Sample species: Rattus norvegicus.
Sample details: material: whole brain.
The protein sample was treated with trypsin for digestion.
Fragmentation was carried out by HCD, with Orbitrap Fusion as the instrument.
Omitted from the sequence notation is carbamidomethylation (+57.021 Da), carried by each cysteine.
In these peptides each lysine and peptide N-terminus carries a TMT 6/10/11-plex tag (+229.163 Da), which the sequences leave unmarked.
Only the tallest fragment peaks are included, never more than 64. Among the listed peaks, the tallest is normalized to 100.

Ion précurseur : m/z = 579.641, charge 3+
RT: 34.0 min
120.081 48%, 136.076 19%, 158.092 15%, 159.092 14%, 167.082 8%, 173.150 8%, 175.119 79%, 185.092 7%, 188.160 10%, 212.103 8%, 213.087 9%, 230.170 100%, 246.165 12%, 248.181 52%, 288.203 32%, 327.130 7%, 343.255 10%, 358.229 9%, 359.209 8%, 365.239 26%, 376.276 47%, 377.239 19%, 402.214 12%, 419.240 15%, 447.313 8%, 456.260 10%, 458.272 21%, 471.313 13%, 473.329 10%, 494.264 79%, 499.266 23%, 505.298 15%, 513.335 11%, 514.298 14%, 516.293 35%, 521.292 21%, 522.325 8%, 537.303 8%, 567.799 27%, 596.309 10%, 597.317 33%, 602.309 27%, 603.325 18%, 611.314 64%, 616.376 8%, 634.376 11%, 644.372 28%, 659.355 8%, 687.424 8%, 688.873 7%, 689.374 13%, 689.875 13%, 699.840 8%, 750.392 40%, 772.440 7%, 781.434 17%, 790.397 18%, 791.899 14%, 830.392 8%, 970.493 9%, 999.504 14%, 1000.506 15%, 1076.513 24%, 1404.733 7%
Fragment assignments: 175.119 is y1 +R; 419.240 is y3 +PF; 516.293 is y4 +P; 603.325 is y5 +S; 750.392 is y6 +F; 1076.513 is y9 +PND; 377.239 is b1 +F; 505.298 is b2 +Q; 494.264 is b6^2; 567.799 is b7^2 +F; 611.314 is b8^2 +S; 158.092 is y1-NH3; 402.214 is y3-NH3; 499.266 is y4-NH3; 644.372 is b3-NH3; 970.493 is b6-NH3; 602.309 is b8-H2O^2; 167.082 is internal SP-H2O; 185.092 is internal SP; 212.103 is internal PN; 327.130 is internal PND; 120.081 is F immonium; 230.170 is cleaved tag
Ranked matches:
#1 FQRPNDFSPPFR [99%]
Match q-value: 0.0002; Source protein: Glutamate receptor ionotropic, NMDA 2B (Grin2b, Q00960); Position in protein: 671-682; Measured neutral mass: 1735.901 Da